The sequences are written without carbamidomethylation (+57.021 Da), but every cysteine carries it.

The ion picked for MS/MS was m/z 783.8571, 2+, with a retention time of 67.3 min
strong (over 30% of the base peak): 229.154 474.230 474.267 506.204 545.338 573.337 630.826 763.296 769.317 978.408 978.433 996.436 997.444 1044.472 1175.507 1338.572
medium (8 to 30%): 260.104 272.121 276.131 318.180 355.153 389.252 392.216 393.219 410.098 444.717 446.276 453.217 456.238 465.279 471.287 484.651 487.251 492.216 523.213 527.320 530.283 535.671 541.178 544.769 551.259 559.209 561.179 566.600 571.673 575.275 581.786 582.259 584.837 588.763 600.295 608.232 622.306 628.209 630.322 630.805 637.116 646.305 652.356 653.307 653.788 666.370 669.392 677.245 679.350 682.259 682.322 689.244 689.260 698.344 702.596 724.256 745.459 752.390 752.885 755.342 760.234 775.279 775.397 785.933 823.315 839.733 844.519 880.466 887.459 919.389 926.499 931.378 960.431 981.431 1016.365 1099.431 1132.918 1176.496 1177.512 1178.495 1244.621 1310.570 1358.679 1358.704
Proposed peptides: {"GEPAHFEYLMYPL": "moderate, 65%"}
Peak annotations: {"b11+": 1338.572, "b10+": 1175.507, "b9+": 1044.472, "y2+": 229.154, "a11+": 1310.570, "y3+": 392.216, "b8+": 931.378, "b5+": 492.216}

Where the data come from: Sample details: organism: Macaca fascicularis; material: sperm. Peptides were generated by digestion with trypsin. Spectrometer: timsTOF Pro.